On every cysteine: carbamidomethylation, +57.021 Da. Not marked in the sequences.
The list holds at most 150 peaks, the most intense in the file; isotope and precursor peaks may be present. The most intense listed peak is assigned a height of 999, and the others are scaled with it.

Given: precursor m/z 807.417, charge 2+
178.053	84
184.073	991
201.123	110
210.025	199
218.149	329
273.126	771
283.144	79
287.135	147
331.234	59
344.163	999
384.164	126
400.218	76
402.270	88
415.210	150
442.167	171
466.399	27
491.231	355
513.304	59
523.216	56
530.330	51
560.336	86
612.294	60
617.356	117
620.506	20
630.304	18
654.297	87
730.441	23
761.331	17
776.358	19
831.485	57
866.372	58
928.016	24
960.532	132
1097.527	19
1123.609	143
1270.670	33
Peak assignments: y2-NH3 (201.123) | y2 (218.149) | b2 (273.126) | int SQA (287.135) | y3 (331.234) | b3 (344.163) | int ISQA (400.218) | y4 (402.270) | b4 (491.231) | y5-NH3 (513.304) | y5 (530.330) | y6 (617.356) | b5 (654.297) | y7 (730.441) | y8 (831.485) | b7-H2O (866.372) | y9 (960.532) | y10 (1123.609) | y11 (1270.670)
Rank 1: [Formyl]-LMAFYETISQAIKA - 90%
Modifications: formylation on the N-terminus
Elemental formula: C74H116N16O22S
Calculated mass: 1612.8171 Da
Matched intensity: 63%
Cleavages seen: 11 of 13
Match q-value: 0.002
From protein: Apolipoprotein A-I (APOA1, B5XBH3)
Measured neutral mass: 1612.819 Da

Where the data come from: The sample was taken from Salmo salar. Recorded for this sample: material: blood plasma. The digest was prepared with trypsin. Instrument of acquisition: Q Exactive.